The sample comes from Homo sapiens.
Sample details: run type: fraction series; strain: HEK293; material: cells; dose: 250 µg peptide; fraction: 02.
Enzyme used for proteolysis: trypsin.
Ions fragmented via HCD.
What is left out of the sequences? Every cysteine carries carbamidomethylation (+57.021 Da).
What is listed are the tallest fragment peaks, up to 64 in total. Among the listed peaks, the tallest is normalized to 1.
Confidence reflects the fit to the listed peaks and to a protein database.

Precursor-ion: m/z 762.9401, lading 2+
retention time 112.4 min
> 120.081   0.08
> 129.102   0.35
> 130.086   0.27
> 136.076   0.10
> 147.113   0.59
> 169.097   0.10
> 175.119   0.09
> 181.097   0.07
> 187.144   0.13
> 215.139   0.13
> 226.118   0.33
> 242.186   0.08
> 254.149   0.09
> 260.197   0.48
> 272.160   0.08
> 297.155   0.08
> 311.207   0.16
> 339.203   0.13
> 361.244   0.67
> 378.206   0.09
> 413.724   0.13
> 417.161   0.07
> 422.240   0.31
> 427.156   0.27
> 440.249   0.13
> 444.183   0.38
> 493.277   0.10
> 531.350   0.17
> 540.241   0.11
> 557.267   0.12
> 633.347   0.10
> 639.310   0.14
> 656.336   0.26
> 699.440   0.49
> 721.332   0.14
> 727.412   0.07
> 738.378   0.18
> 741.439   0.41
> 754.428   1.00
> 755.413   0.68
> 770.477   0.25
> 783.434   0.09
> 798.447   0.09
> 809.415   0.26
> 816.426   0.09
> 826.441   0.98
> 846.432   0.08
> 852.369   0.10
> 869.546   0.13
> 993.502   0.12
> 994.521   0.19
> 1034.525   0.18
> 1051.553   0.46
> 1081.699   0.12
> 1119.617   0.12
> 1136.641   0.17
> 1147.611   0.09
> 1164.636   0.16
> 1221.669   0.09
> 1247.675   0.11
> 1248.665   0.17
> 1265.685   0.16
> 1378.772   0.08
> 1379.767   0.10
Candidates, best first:
1. [Carbamyl]-REDLVVAPAGITLK, very high, 99%
Modified residues: carbamylation on the N-terminus
Formula: C67H117N19O21
Calculated mass: 1523.8671 Da
Error: -1.0 ppm
Share of listed intensity explained: 76%
Bond coverage: 10 of 13
Protein match: Inosine-5'-monophosphate dehydrogenase 2 (IMPDH2, P12268)
Residues: 182-195
Marked peaks: 754.428 = p-NH3++ | 826.441 = b7+ | 361.244 = y3+ | 147.113 = y1+ | 699.440 = y7+ | 260.197 = y2+ | 1051.553 = b10+ | 444.183 = b3+ | 129.102 = y1-H2O+ | 226.118 = internal PAG | 130.086 = y1-NH3+ | 427.156 = b3-NH3+ | 809.415 = b7-NH3+ | 656.336 = b5+ | 770.477 = y8+ | 1034.525 = b10-NH3+ | 738.378 = b6-NH3+ | 1248.665 = b12-NH3+ | 1136.641 = a11+ | 531.350 = y5+ | 1164.636 = b11+ | 1265.685 = b12+ | 639.310 = b5-NH3+ | 413.724 = b7++ | 215.139 = internal IT | 339.203 = internal VAPA | 440.249 = internal PAGIT | 869.546 = y9+ | 187.144 = internal IT-CO | 1081.699 = y11+ | 557.267 = b4+ | 540.241 = b4-NH3+ | 1247.675 = b12-H2O+ | 633.347 = b12++ | 169.097 = internal AP | 1379.767 = b13+ 13C | 798.447 = a7+ | 254.149 = internal GIT-H2O | 1147.611 = b11-NH3+ | 242.186 = y2-H2O+ | 1378.772 = b13+ | 272.160 = internal GIT | 297.155 = internal APAG